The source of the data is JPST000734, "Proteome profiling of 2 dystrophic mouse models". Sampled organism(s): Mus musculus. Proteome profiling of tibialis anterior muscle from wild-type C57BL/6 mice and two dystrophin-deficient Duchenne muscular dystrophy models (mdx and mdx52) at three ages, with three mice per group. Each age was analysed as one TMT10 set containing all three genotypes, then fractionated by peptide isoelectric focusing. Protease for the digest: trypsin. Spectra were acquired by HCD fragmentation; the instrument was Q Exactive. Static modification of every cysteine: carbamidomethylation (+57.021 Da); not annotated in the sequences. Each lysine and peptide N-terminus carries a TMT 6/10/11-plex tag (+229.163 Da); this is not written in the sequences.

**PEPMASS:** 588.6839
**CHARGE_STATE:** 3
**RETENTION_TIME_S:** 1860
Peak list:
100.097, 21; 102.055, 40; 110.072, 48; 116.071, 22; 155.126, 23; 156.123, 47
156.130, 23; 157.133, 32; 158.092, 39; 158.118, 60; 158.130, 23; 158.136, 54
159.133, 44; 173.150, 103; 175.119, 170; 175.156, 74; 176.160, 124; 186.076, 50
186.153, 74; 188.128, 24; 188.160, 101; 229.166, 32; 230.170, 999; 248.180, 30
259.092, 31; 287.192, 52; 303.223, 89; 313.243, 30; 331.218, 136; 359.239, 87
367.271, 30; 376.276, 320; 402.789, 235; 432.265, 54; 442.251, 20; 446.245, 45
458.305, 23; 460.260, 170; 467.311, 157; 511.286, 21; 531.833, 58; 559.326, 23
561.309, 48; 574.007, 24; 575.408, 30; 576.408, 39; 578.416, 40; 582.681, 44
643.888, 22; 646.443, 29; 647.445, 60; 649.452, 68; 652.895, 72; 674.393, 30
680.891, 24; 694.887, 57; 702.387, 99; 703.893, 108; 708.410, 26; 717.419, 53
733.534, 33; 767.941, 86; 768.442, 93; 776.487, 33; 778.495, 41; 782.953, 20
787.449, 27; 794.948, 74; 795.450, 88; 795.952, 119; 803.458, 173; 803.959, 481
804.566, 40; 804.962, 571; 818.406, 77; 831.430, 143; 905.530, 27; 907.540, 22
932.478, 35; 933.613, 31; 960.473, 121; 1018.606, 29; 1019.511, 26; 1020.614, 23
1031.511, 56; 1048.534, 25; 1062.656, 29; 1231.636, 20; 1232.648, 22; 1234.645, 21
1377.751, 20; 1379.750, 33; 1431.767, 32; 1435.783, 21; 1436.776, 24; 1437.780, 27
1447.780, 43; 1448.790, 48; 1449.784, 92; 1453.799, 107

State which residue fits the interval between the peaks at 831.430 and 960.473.
Subtraction gives 129.043, which matches the residue mass of glutamate (E) (129.043).

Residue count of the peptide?
9 residues in total.

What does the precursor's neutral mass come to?
In daltons, 1763.030, from (m/z − 1.00728) × 3.

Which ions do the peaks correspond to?
m/z 376.276: y1
m/z 733.534: y2
m/z 367.271: y2++
m/z 804.566: y3
m/z 402.789: y3++
m/z 933.613: y4
m/z 467.311: y4++
m/z 1062.656: y5
m/z 531.833: y5++
m/z 652.895: y7++
m/z 717.419: y8++
m/z 331.218: b1
m/z 460.260: b2
m/z 702.387: b4
m/z 831.430: b5
m/z 960.473: b6
m/z 1031.511: b7
m/z 694.887: b8++
m/z 458.305: y4-H2O++
m/z 643.888: y7-H2O++
m/z 708.410: y8-H2O++
m/z 442.251: b2-H2O
m/z 303.223: a1
m/z 432.265: a2
m/z 561.309: a3
m/z 674.393: a4
m/z 932.478: a6
m/z 582.681: precursor-H2O+++
m/z 102.055: immonium E
m/z 230.170: intact tag

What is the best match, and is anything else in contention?
TEELEEAKK - near certain, 99%